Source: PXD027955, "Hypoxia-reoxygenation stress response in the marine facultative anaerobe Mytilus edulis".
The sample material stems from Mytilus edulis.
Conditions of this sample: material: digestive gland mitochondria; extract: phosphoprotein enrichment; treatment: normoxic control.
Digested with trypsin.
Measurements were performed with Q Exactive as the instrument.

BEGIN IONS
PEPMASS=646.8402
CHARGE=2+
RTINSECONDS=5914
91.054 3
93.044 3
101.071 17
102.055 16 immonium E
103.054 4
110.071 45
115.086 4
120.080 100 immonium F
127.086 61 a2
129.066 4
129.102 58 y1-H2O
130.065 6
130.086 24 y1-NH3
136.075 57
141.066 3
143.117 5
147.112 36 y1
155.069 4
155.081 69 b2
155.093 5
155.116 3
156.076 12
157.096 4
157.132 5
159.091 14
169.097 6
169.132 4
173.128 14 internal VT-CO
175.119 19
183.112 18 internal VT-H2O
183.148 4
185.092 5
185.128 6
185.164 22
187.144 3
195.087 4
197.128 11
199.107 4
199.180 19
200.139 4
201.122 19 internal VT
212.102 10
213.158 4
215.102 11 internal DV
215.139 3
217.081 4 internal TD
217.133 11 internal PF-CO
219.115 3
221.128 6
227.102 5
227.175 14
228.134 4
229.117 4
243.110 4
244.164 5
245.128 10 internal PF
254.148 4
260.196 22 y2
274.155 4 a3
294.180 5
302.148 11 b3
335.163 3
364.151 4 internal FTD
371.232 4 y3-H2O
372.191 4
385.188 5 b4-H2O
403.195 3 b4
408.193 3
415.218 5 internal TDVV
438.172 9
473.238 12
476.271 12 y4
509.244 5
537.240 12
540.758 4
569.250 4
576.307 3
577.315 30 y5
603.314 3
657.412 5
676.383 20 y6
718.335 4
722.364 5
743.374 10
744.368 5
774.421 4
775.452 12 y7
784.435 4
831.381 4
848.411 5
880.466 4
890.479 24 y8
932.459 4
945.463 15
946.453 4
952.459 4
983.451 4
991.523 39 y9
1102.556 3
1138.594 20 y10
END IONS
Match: GPFTDVVTSELK (99%)
Modifications: none
Theoretical neutral mass: 1291.6660 Da
Error: -0.1 ppm
Intensity explained: 56%
Cleavages seen: 9 of 11
Protein: VAPA (MEDL_3446, A0A8S3PYA0)
Neutral mass: 1291.666 Da